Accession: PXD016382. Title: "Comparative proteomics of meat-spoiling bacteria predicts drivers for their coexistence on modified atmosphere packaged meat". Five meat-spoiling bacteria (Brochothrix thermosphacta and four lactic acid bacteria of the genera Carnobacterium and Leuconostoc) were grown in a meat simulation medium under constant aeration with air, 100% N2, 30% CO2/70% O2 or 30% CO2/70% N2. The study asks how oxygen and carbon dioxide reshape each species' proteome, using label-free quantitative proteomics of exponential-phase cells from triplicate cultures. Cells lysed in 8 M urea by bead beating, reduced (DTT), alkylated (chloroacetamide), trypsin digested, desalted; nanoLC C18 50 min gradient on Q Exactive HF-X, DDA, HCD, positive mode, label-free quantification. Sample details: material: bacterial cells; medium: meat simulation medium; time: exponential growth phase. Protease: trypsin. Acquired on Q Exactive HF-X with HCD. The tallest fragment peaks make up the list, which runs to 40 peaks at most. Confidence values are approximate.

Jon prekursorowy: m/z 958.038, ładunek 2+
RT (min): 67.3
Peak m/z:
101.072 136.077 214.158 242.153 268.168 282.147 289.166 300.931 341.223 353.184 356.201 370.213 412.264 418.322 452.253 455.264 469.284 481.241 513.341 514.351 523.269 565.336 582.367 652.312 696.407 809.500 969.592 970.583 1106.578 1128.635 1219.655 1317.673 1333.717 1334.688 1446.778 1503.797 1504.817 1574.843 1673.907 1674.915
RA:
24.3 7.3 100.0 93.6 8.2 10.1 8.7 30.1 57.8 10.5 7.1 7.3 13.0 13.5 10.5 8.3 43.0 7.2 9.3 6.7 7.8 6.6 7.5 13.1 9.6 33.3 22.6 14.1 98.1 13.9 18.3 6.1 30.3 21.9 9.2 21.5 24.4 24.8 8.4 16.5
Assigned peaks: 289.166 y3 +GGR, 523.269 y5 +AY, 652.312 y6 +E, 1106.578 y10, 1219.655 y11 +L, 1333.717 y12 +N, 1446.778 y13 +L, 1503.797 y14 +G, 1574.843 y15 +A, 1673.907 y16 +V, 242.153 b2 +[Carbamidomethyl]-AI, 341.223 b3 +V, 412.264 b4 +A, 469.284 b5 +G, 582.367 b6 +L, 696.407 b7 +N, 809.500 b8 +L, 101.072 a1, 214.158 a2, 136.077 immonium Y, 1674.915 y16 M+1
ID: [Carbamidomethyl]-AIVAGLNLPMLIEAYGGR
Estimated probability: 70%